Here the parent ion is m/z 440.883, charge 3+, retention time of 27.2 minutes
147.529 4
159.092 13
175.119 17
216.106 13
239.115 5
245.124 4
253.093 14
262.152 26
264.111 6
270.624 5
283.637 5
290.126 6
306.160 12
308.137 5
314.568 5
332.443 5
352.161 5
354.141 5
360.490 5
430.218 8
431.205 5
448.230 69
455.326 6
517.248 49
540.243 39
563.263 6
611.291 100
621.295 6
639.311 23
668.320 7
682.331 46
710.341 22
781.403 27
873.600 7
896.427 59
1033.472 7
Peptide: VSTHDVAYWSR
Probability: 99%
Next best: none
Calculated monoisotopic mass: 1319.6258 Da
Intensity explained: 88%
Bonds covered: 8 of 10
Protein match: Probable alpha,alpha-trehalose-phosphate synthase [UDP-forming] 7 (TPS7, Q9LMI0)
Location: 522-532
Protein's organism: Arabidopsis thaliana
Neutral mass: 1319.627 Da
Cleavage: one end was not made by the enzyme
Order not fixed by the main ion series: V1-T3
Matched peaks: {"imm. W": 159.09, "y1": 175.12, "y3-NH3²⁺": 216.11, "internal-TH": 239.12, "y2-NH3": 245.12, "internal-HD": 253.09, "y2": 262.15, "b5²⁺": 270.62, "internal-HDV": 352.16, "internal-THD": 354.14, "y3-H2O": 430.22, "y3-NH3": 431.21, "y3": 448.23, "y8²⁺": 517.25, "b5": 540.24, "y4": 611.29, "b6-H2O": 621.30, "b6": 639.31, "y5": 682.33, "b7": 710.34, "y6": 781.40, "y7": 896.43, "y8": 1033.47}

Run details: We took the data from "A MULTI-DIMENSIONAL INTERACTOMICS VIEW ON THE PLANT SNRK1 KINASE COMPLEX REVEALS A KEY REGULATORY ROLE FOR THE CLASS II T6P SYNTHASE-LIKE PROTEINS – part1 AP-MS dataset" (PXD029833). Organism of origin: Arabidopsis thaliana. The study maps the protein interaction landscape of the plant SnRK1 kinase complex in Arabidopsis. This part holds affinity purification–mass spectrometry runs of GSrhino-tagged SnRK1 subunits and interactors, expressed in cell cultures or seedlings, with some experiments using DSP cross-linking or digitonin. Enzymatic digestion was performed using trypsin.